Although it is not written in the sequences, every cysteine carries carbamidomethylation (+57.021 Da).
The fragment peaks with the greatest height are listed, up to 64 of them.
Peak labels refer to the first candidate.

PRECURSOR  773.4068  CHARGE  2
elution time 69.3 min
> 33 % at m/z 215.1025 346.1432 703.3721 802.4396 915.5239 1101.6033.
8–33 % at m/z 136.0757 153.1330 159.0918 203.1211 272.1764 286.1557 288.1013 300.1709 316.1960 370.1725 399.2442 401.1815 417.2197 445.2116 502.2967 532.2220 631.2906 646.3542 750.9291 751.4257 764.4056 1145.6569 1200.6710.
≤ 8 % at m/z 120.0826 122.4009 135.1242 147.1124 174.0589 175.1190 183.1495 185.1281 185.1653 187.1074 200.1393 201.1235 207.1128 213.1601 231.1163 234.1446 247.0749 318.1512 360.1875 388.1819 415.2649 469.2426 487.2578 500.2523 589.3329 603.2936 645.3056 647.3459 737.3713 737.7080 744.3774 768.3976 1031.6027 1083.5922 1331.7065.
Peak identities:
| m/z | ion |
|---|---|
| 153.1330 | y1 +K[Label:13C(6)] |
| 316.1960 | y2 +Y |
| 415.2649 | y3 +V |
| 502.2967 | y4 +S |
| 589.3329 | y5 +S |
| 646.3542 | y6 +G |
| 703.3721 | y7 +G |
| 802.4396 | y8 +V |
| 915.5239 | y9 +I |
| 1101.6033 | y10 +W |
| 1200.6710 | y11 +V |
| 1331.7065 | y12 +M |
| 215.1025 | b2 +VD |
| 346.1432 | b3 +M |
| 445.2116 | b4 +V |
| 631.2906 | b5 +W |
| 744.3774 | b6 +I |
| 135.1242 | y1-18 |
| 1083.5922 | y10-18 |
| 187.1074 | a2 |
| 318.1512 | a3 |
| 417.2197 | a4 |
| 603.2936 | a5 |
| 764.4056 | precursor-18^2 |
| 185.1653 | IV-28 internal |
| 203.1211 | MV-28 internal |
| 213.1601 | IV internal |
| 231.1163 | MV internal |
| 247.0749 | DM internal |
| 272.1764 | WI-28 internal |
| 286.1557 | VW internal |
| 300.1709 | WI internal |
| 399.2442 | VWI internal |
| 532.2220 | DMVW internal |
| 136.0757 | imm(Y) |
| 159.0918 | imm(W) |
Best match: VDMVWIVGGSSVYK[Label:13C(6)] - almost certain, 99%
Modifications: a heavy SILAC label on K14; Error: -0.9 ppm; Cleavages seen: 12 of 13; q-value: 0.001; Protein: Dihydrofolate reductase (DHFR, P00374); Protein positions: 110-123; Neutral mass: 1544.799 Da

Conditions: The sample was taken from Homo sapiens. Proteins were digested with trypsin. The data were collected using HCD fragmentation.